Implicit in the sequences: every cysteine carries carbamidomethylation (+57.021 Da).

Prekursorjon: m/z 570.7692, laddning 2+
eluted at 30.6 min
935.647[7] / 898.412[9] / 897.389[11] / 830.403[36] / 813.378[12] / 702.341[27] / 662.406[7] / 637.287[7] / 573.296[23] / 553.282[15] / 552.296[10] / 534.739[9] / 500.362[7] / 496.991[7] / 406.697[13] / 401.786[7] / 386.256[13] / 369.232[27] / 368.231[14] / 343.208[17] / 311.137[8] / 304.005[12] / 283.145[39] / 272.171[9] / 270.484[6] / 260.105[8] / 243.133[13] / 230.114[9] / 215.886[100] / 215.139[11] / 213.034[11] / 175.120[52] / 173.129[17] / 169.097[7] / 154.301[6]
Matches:
1. YFQETEAPR 99%
PTMs: none
Formula: C51H73N13O17
Monoisotopic mass: 1139.5247 Da
Precursor mass error: -0.8 ppm
Cleavages seen: 6 of 8
Source protein: NADH dehydrogenase [ubiquinone] 1 alpha subcomplex subunit 6 (ndufa6, Q8AW03)
Position in protein: 106-114
Species: Danio rerio
Residues the ladder does not order: Y1-F2, T5-E6
Fragment matches:
935.647[7] (?) / 898.412[9] (?) / 897.389[11] (?) / 830.403[36] (y7) / 813.378[12] (y7-NH3) / 702.341[27] (y6) / 662.406[7] (?) / 637.287[7] (?) / 573.296[23] (y5) / 553.282[15] (?) / 552.296[10] (?) / 534.739[9] (?) / 500.362[7] (?) / 496.991[7] (?) / 406.697[13] (y7-H2O++) / 401.786[7] (?) / 386.256[13] (?) / 369.232[27] (?) / 368.231[14] (?) / 343.208[17] (y3) / 311.137[8] (b2) / 304.005[12] (?) / 283.145[39] (a2) / 272.171[9] (y2) / 270.484[6] (?) / 260.105[8] (?) / 243.133[13] (?) / 230.114[9] (?) / 215.886[100] (?) / 215.139[11] (?) / 213.034[11] (?) / 175.120[52] (y1) / 173.129[17] (?) / 169.097[7] (AP internal) / 154.301[6] (?)

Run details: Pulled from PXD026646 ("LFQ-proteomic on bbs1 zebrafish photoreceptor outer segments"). Taxon: Danio rerio. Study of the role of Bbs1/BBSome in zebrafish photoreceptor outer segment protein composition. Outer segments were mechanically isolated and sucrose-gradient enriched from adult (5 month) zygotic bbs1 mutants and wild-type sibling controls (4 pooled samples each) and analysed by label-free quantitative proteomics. The sample: material: photoreceptor outer segments (retina); genotype: bbs1 knockout; time: adult, 5 months; extract: sucrose gradient enriched outer segments. Digestion enzyme: trypsin. Acquisition details: instrument Q Exactive HF, fragmentation HCD.